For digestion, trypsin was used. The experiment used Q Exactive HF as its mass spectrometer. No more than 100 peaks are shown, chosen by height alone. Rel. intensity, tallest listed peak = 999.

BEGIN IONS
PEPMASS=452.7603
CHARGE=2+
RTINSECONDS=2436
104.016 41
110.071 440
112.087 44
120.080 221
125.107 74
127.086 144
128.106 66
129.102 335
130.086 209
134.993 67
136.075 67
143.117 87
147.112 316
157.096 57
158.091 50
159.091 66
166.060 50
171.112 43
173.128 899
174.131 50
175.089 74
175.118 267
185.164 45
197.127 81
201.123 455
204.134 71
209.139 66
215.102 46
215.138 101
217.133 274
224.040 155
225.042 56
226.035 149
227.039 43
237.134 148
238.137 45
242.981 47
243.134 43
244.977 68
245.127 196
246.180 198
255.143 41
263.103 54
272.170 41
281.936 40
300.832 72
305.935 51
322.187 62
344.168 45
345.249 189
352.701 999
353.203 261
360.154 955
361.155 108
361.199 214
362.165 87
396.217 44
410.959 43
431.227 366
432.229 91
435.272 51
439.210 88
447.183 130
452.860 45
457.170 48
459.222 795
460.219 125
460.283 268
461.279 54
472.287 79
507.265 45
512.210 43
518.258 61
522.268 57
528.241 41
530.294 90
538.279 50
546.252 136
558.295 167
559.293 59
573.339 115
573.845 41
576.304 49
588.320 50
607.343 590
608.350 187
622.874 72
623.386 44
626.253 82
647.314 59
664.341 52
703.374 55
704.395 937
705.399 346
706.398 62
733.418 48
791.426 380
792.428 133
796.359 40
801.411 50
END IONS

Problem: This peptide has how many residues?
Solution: Its length is 8 residues.

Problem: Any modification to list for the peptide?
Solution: No, none to report.

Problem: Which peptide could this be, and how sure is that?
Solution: ISPFDVVK [99%]

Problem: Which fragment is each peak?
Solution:
| m/z | ion |
|---|---|
| 352.70 | y6^2 |
| 360.15 | int(PFD) |
| 704.40 | y6 |
| 173.13 | a2 |
| 459.22 | int(PFDV) |
| 607.34 | y5 |
| 201.12 | b2 |
| 791.43 | y7 |
| 705.40 | y6 iso1 |
| 129.10 | y1-H2O |
| 147.11 | y1 |
| 353.20 | y6^2 iso1 |
| 120.08 | F immonium |
| 130.09 | y1-NH3 |
| 246.18 | y2 |
| 345.25 | y3 |
| 608.35 | y5 iso1 |
| 792.43 | y7 iso1 |
| 447.18 | int(SPFD) |
| 361.16 | int(PFD) iso1 |
| 706.40 | y6 iso2 |
| 174.13 | a2 iso1 |
| 396.22 | y7^2 |

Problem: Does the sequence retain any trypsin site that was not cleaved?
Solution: Missed cleavages: none.

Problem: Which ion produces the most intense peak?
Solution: m/z 352.701 is due to y6^2, that is, the last 6 residues (PFDVVK), charge 2+.

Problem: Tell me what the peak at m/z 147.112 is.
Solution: m/z 147.112, ion y1, the last residue (K), charge 1+.

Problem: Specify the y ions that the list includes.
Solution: y1, y2, y3, y5, y6 and y7.